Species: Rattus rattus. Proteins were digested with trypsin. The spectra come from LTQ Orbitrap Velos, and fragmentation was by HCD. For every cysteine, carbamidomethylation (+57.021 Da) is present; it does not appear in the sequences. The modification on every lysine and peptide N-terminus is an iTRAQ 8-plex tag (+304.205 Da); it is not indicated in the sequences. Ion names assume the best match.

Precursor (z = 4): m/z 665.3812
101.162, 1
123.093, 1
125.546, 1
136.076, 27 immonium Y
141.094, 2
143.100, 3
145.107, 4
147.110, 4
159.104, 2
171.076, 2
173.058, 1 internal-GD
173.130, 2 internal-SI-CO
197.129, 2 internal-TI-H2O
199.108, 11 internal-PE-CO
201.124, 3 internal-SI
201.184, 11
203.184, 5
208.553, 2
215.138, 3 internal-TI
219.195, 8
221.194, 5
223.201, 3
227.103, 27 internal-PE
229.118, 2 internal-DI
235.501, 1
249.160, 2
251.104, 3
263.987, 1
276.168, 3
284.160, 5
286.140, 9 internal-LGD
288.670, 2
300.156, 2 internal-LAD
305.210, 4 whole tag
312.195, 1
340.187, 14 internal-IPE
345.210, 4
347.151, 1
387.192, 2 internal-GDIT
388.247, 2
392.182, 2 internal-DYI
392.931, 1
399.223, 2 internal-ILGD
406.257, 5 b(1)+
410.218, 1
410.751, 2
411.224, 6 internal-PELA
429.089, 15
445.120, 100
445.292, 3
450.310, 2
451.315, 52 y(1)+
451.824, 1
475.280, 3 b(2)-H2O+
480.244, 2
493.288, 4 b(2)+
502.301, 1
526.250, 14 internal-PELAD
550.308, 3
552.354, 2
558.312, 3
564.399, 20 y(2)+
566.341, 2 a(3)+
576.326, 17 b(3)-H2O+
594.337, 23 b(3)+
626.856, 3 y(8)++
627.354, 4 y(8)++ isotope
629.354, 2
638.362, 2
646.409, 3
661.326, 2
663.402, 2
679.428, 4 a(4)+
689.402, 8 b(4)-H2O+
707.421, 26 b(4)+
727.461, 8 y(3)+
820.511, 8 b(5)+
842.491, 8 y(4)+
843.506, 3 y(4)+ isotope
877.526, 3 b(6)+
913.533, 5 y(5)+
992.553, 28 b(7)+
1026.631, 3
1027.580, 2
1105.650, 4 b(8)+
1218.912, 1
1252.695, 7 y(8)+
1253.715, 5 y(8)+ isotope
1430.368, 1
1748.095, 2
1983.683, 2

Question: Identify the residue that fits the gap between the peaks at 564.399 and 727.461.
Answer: Here the gap is 163.062, a match for tyrosine (Y) with its residue mass of 163.063.

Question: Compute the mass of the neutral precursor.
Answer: Neutral mass: 2657.496 Da; formula: (m/z − 1.00728) × 4.

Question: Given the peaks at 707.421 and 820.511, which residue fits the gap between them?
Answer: The observed gap, 113.090, agrees with the residue mass of leucine or isoleucine (L/I), 113.084.

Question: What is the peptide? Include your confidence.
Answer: TSTILGDITSIPELADYIK
Estimated confidence: 0.99

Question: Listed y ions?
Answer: y1, y2, y3, y4, y5 and y8.